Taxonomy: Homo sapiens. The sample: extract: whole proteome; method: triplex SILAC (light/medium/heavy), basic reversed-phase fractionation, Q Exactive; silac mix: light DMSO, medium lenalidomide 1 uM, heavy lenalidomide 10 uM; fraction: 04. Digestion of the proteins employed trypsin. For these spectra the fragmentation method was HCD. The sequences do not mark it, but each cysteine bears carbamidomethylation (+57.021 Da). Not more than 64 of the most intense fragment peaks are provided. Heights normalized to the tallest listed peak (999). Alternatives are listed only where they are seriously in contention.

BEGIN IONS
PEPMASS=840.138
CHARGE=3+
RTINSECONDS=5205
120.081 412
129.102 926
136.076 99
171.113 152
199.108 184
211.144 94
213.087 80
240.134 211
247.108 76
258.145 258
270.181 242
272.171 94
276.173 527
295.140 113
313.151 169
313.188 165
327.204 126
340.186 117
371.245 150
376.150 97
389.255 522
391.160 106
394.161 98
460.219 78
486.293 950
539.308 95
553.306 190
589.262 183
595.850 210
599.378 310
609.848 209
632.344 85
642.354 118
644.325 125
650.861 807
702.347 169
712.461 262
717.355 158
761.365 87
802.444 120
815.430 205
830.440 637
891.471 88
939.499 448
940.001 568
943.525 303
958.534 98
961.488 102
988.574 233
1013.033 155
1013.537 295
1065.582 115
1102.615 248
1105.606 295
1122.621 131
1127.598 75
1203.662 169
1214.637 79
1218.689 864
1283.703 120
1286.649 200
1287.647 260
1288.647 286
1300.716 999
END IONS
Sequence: FKLPTKNEFIPTNFEILPLEK [99%]
Cleavages seen: 12 of 20; Protein match: Insulin-degrading enzyme (IDE, P14735); Location: 522-542; Neutral mass: 2517.392 Da
Labelled peaks:
  1300.716 y11
  486.293 y4
  129.102 y1-H2O
  1218.689 b10
  650.861 y11 2+
  276.173 b2
  389.255 b3
  120.081 immonium F
  599.378 y5
  1105.606 b9
  712.461 y6
  258.145 y2-H2O
  1102.615 y9
  988.574 y8
  609.848 b10 2+
  553.306 b9 2+
  199.108 int. PT
  589.262 int. PTNFE
  313.151 int. PTN
  702.347 int. PTNFEI
  1203.662 y10
  717.355 int. PTKNEF
  171.113 int. PT-CO
  371.245 b3-H2O
  327.204 int. PTK
  642.354 y11-NH3 2+
  340.186 int. PLE
  1065.582 b18 2+
  295.140 int. PTN-H2O
  391.160 int. NEF
  958.534 b8
  211.144 int. LP
  460.219 int. PTNF